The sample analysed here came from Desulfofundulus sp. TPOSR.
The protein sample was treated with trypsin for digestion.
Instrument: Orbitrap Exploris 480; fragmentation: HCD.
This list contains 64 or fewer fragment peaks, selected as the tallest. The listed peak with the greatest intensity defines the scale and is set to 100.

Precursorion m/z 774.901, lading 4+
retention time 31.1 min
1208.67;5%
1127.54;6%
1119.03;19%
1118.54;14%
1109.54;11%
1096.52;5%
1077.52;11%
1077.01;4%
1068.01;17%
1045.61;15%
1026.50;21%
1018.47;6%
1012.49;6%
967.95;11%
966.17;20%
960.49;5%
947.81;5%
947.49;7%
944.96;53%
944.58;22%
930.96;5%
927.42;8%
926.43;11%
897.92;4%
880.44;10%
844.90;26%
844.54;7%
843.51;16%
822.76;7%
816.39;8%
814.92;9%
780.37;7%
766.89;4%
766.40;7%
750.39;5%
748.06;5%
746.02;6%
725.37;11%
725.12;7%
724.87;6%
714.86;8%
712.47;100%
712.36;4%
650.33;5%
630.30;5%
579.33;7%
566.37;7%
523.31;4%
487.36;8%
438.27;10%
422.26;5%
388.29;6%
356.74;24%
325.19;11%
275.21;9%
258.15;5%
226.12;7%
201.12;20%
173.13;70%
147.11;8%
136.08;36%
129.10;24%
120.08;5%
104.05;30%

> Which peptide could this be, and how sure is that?
SLGPFEPHRLHLDEMEYTTMPQVLKK, secure

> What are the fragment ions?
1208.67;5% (y10)
1127.54;6% (b19^2+)
1119.03;19% (b19-17^2+)
1118.54;14% (b19-18^2+)
1109.54;11% (none)
1096.52;5% (none)
1077.52;11% (none)
1077.01;4% (b18^2+)
1068.01;17% (b18-18^2+)
1045.61;15% (y9)
1026.50;21% (b17^2+)
1018.47;6% (none)
1012.49;6% (none)
967.95;11% (none)
966.17;20% (y24^3+)
960.49;5% (none)
947.81;5% (none)
947.49;7% (none)
944.96;53% (b16^2+)
944.58;22% (y8)
930.96;5% (none)
927.42;8% (none)
926.43;11% (none)
897.92;4% (none)
880.44;10% (b15^2+)
844.90;26% (none)
844.54;7% (none)
843.51;16% (y7)
822.76;7% (y20^3+)
816.39;8% (none)
814.92;9% (b14^2+)
780.37;7% (none)
766.89;4% (none)
766.40;7% (none)
750.39;5% (b13^2+)
748.06;5% (none)
746.02;6% (none)
725.37;11% (y24^4+ 2nd isotope)
725.12;7% (y24^4+ isotope)
724.87;6% (y24^4+)
714.86;8% (none)
712.47;100% (y6)
712.36;4% (none)
650.33;5% (none)
630.30;5% (b16^3+)
579.33;7% (none)
566.37;7% (int. PQVLK)
523.31;4% (y9^2+)
487.36;8% (y4)
438.27;10% (int. PQVL)
422.26;5% (y7^2+)
388.29;6% (y3)
356.74;24% (y6^2+)
325.19;11% (int. PQV)
275.21;9% (y2)
258.15;5% (b3)
226.12;7% (int. PQ)
201.12;20% (b2)
173.13;70% (a2)
147.11;8% (y1)
136.08;36% (immonium Y)
129.10;24% (y1-18)
120.08;5% (immonium F)
104.05;30% (immonium M)